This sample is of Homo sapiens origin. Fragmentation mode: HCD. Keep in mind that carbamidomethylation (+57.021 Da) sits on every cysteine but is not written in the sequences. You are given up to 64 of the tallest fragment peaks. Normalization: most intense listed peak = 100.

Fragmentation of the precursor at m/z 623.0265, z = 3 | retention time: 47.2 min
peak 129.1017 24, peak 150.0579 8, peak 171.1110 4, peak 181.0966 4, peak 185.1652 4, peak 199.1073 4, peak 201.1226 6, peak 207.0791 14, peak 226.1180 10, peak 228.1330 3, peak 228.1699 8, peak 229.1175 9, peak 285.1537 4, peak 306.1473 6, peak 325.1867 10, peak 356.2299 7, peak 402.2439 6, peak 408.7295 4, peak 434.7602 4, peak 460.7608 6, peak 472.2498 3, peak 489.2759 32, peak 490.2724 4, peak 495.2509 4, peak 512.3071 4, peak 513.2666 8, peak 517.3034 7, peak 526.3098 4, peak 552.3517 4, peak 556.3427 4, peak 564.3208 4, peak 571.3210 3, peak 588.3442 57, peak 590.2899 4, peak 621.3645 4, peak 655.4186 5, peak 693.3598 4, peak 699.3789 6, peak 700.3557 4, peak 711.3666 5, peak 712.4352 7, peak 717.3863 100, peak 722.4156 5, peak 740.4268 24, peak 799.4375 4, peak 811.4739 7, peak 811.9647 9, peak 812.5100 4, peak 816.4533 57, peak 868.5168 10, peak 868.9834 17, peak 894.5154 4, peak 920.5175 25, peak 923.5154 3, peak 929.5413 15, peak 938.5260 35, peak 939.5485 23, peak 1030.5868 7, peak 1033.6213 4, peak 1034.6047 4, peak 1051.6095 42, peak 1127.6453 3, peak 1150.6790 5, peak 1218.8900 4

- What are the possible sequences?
  KVPQVSTPTLVEVSRNL
Assignment confidence: confident, 99%

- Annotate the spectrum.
  717.3863 -> y6, 588.3442 -> y5, 816.4533 -> y7, 1051.6095 -> b10, 938.5260 -> b9, 489.2759 -> y4, 920.5175 -> b9-18, 740.4268 -> b7, 929.5413 -> y8, 325.1867 -> int(VPQ), 226.1180 -> int(PQ), 229.1175 -> y2-17, 513.2666 -> int(PQVST), 228.1699 -> b2, 712.4352 -> a7, 517.3034 -> b10-18(2+), 1030.5868 -> y9, 699.3789 -> y6-18, 402.2439 -> y3, 460.7608 -> b9-18(2+), 1150.6790 -> b11, 722.4156 -> b7-18, 408.7295 -> y7(2+), 564.3208 -> y10(2+), 171.1110 -> int(TP-28), 526.3098 -> b10(2+), 181.0966 -> int(TP-18), 621.3645 -> b6-18, 700.3557 -> y6-17, 199.1073 -> int(TP), 552.3517 -> b5, 228.1330 -> y2-18, 1127.6453 -> y10, 472.2498 -> y4-17, 571.3210 -> y5-17

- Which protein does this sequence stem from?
  Albumin (ALB, P02768), residues 438 to 454.